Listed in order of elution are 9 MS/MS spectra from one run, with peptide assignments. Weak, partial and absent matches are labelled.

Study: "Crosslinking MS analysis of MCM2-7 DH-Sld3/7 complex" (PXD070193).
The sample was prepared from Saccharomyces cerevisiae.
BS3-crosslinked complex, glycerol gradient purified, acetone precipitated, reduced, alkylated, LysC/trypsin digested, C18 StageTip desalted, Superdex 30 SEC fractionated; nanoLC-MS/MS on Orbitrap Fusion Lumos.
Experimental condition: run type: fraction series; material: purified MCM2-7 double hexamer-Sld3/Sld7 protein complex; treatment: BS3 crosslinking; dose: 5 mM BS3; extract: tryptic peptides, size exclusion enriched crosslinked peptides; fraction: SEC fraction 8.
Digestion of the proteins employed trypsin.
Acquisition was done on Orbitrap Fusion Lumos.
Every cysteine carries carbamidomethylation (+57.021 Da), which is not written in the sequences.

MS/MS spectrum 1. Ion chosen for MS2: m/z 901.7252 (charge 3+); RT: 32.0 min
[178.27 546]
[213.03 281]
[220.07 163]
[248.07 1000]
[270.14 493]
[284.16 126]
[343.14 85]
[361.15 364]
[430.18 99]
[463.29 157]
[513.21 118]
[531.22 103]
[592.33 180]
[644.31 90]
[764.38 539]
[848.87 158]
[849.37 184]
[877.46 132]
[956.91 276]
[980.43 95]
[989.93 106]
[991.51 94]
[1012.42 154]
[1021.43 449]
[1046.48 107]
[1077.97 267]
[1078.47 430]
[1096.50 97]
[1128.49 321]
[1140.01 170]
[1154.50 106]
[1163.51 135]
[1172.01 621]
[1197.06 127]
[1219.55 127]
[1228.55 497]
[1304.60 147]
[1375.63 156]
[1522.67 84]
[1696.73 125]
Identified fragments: {"463.29": "y_4", "592.33": "y_5", "764.38": "y_7", "877.46": "y_8", "991.51": "y_9", "1304.60": "y_12", "1375.63": "y_13", "1522.67": "y_14", "1696.73": "y_16", "848.87": "y_16++", "956.91": "y_18++", "1021.43": "y_19++", "1077.97": "y_20++", "1128.49": "y_21++", "1172.01": "y_22++", "1228.55": "y_23++", "248.07": "b_2", "361.15": "b_3", "1012.42": "y_19-H2O++", "1096.50": "y_21-CH4SO++", "1140.01": "y_22-CH4SO++", "1219.55": "y_23-H2O++", "343.14": "b_3-H2O", "430.18": "b_4-H2O", "531.22": "b_5-H2O", "644.31": "b_6-H2O", "220.07": "a_2", "849.37": "y_16++ 13C", "1078.47": "y_20++ 13C"}
Peptide matches:
  SCLSTIESESSM[Oxidation]AN[Ammonia-loss]ESNIGDESTKK (65%)
  SCLSTIESESSM[Oxidation]ANESN[Ammonia-loss]IGDESTKK (5%)
Positional isomers that this scan does not fully resolve.

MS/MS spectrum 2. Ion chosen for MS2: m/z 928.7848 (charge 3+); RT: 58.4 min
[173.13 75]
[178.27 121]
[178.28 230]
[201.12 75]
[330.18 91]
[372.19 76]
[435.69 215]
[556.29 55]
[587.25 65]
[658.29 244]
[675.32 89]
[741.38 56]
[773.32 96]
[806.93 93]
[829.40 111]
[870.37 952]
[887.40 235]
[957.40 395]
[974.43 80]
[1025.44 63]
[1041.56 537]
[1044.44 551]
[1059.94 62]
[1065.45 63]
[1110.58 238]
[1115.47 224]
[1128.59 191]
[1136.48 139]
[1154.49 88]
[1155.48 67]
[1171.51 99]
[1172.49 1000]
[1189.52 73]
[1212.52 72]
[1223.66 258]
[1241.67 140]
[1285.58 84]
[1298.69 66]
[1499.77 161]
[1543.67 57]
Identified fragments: -
Peptide matches: not identified

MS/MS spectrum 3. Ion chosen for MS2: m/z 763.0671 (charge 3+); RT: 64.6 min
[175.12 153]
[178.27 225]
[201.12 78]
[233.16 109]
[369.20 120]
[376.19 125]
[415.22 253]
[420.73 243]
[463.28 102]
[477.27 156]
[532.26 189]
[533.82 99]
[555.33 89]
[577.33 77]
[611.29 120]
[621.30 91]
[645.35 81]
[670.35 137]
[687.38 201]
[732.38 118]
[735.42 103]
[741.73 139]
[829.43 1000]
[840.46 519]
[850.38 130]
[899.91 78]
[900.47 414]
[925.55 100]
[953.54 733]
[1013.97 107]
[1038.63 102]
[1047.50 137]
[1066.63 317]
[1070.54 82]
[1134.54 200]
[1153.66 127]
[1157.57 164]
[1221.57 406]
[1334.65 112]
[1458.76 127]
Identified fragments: {"175.12": "y_1", "369.20": "y_3", "532.26": "y_4", "645.35": "y_5", "732.38": "y_6", "829.43": "y_7", "415.22": "y_7++", "900.47": "y_8", "1047.50": "y_9", "1134.54": "y_10", "1221.57": "y_11", "611.29": "y_11++", "1334.65": "y_12", "555.33": "b_5", "670.35": "b_6", "840.46": "b_7", "420.73": "b_7++", "953.54": "b_8", "477.27": "b_8++", "1066.63": "b_9", "533.82": "b_9++", "1153.66": "b_10", "577.33": "b_10++", "1458.76": "b_13", "1070.54": "y_10-CH4SO", "1157.57": "y_11-CH4SO", "925.55": "a_8", "1038.63": "a_9", "741.73": "prec-CH4SO+++", "201.12": "int. IS"}
Peptide matches:
  DRGIIDK[Acetyl]IISSM[Oxidation]APSIYGHR (90%)
Precursor mass error: +0.2 ppm; Bond coverage: 14 of 19; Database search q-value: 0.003

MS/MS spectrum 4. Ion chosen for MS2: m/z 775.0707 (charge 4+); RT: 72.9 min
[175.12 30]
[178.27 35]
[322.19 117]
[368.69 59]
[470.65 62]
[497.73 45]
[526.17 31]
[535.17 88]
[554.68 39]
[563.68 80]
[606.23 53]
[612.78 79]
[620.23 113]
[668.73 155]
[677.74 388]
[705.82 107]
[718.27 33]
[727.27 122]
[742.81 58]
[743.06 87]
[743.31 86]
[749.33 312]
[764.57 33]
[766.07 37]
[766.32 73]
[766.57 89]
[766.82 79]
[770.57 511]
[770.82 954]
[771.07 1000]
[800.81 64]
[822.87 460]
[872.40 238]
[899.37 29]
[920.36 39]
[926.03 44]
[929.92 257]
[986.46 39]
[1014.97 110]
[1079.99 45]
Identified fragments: {"175.12": "y_1", "322.19": "y_2", "368.69": "y_5++", "497.73": "y_7++", "612.78": "y_9++", "705.82": "y_10++", "749.33": "y_11++", "822.87": "y_12++", "872.40": "y_13++", "929.92": "y_14++", "986.46": "y_15++", "1014.97": "y_16++", "899.37": "y_22+++", "742.81": "y_25++++", "770.57": "prec-H2O++++", "770.82": "prec-NH3++++", "743.06": "y_25++++ 13C", "743.31": "y_25++++ 13C2", "771.07": "prec-NH3++++ 13C"}
Peptide matches:
  EGNTANEGEEGLDVFSWTEEEEREFR + a calcium ion in place of two protons (+37.947 Da) (site open) (90%)

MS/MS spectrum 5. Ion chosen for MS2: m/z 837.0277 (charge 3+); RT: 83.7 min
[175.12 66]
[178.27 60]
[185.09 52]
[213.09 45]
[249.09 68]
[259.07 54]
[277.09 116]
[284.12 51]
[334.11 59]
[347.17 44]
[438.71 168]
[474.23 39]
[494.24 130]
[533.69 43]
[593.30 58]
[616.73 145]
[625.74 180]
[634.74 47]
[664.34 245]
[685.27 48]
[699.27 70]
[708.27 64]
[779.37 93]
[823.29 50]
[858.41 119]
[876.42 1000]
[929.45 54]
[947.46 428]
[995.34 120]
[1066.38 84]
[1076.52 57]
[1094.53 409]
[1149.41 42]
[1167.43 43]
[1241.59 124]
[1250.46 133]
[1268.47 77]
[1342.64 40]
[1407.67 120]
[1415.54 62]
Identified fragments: {"175.12": "y_1", "347.17": "y_3", "494.24": "y_4", "593.30": "y_5", "664.34": "y_6", "779.37": "y_7", "876.42": "y_8", "438.71": "y_8++", "947.46": "y_9", "474.23": "y_9++", "1094.53": "y_10", "1241.59": "y_11", "1342.64": "y_12", "277.09": "b_2", "334.11": "b_3", "708.27": "b_7", "823.29": "b_8", "995.34": "b_10", "1066.38": "b_11", "1167.43": "b_12", "1268.47": "b_13", "1415.54": "b_14", "858.41": "y_8-H2O", "929.45": "y_9-H2O", "1076.52": "y_10-H2O", "213.09": "b_2-CH4SO", "259.07": "b_2-H2O", "1149.41": "b_12-H2O", "1250.46": "b_13-H2O", "249.09": "a_2", "284.12": "int. APD"}
Peptide matches:
  M[Oxidation]EGST[Dehydrated]GFDGDATTFFAPDAVFGDR (45%)
  M[Oxidation]EGS[Dehydrated]TGFDGDATTFFAPDAVFGDR (30%)
  M[Oxidation]EGSTGFD[Dehydrated]GDATTFFAPDAVFGDR (5%)
Positional isomers that this scan does not fully resolve.

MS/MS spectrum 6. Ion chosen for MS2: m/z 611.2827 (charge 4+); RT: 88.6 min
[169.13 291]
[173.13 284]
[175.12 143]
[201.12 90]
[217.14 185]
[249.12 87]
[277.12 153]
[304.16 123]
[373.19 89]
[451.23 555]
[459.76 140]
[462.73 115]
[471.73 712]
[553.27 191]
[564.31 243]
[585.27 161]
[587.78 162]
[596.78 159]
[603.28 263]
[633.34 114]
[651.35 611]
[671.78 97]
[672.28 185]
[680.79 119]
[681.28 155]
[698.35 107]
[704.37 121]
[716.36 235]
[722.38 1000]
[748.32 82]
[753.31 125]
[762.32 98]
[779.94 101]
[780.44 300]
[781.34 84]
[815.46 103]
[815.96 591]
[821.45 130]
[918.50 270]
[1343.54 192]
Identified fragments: -
Peptide matches: not identified

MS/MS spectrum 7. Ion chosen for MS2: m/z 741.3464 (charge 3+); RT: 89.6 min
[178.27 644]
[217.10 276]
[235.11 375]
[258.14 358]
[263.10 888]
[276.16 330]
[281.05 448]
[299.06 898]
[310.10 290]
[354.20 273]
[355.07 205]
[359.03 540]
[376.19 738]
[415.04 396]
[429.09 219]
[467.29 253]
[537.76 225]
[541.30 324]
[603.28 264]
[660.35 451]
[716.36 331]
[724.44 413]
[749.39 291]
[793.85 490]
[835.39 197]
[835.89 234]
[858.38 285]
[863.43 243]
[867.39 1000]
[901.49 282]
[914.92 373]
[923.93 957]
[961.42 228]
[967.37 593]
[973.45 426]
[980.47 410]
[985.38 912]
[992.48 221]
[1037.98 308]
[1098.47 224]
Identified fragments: {"276.16": "y_2", "985.38": "y_8", "1098.47": "y_9", "793.85": "y_13++", "867.39": "y_14++", "923.93": "y_15++", "980.47": "y_16++", "1037.98": "y_17++", "263.10": "b_2", "376.19": "b_3", "258.14": "y_2-H2O", "967.37": "y_8-H2O", "835.39": "y_14-CH4SO++", "858.38": "y_14-H2O++", "914.92": "y_15-H2O++", "235.11": "a_2", "835.89": "y_14-CH4SO++ 13C"}
Peptide matches:
  FDILFLM[Oxidation]LDIPSRDDDEK with an aluminium ion in place of three protons (+23.958 Da); the site is not settled (40%)

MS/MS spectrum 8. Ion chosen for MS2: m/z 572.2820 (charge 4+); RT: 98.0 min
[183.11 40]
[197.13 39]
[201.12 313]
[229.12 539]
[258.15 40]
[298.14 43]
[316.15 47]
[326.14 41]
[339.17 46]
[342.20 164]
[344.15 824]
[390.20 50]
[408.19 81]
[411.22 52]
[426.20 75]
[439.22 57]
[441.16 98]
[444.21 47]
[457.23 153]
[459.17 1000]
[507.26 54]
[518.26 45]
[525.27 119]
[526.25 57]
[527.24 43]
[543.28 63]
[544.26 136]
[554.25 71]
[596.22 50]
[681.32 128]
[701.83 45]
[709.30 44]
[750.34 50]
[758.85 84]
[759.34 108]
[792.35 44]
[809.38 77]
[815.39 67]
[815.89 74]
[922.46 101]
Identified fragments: {"390.20": "y_3", "518.26": "y_4", "681.32": "y_5", "809.38": "y_6", "922.46": "y_7", "701.83": "y_11++", "759.34": "y_12++", "815.89": "y_13++", "444.21": "b_4", "543.28": "b_5", "258.15": "y_2-H2O", "792.35": "y_6-NH3", "750.34": "y_12-H2O++", "339.17": "b_3-H2O", "426.20": "b_4-H2O", "525.27": "b_5-H2O", "526.25": "b_5-NH3", "342.20": "int. IID", "344.15": "int. DLD", "457.23": "int. IDLD"}
Peptide matches:
  ELNSVIIDLDDILQYQNEK with an aluminium ion in place of three protons (+23.958 Da) (unlocalised) (90%)

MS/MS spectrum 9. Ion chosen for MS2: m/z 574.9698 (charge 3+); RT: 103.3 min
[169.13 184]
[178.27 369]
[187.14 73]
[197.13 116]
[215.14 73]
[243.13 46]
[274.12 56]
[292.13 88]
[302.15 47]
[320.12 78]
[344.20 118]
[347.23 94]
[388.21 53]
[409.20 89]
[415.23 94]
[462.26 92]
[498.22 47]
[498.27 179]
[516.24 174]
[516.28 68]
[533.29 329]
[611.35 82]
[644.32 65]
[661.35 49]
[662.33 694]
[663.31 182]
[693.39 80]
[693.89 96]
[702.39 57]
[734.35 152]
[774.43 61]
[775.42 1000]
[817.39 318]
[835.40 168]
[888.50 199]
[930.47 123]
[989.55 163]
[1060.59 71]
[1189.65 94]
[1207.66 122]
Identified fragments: {"347.23": "y_3", "462.26": "y_4", "533.29": "y_5", "662.33": "y_6", "775.42": "y_7", "388.21": "y_7++", "888.50": "y_8", "989.55": "y_9", "1060.59": "y_10", "1207.66": "y_11", "702.39": "y_13++", "320.12": "b_3", "516.24": "b_5", "663.31": "b_6", "734.35": "b_7", "835.40": "b_8", "644.32": "y_6-H2O", "1189.65": "y_11-H2O", "693.39": "y_13-H2O++", "817.39": "b_8-H2O", "930.47": "b_9-H2O", "292.13": "a_3", "169.13": "int. PV-CO", "187.14": "int. TI-CO", "197.13": "int. PV", "215.14": "int. TI", "243.13": "int. IE", "302.15": "int. GFP", "344.20": "int. FPV", "415.23": "int. PVFA", "516.28": "int. PVFAT", "693.89": "y_13-H2O++ 13C"}
Peptide matches:
  N[Deamidated]GFPVFATIIEAN[Deamidated]SIK (98%)
Precursor mass error: -0.0 ppm; Bond coverage: 10 of 15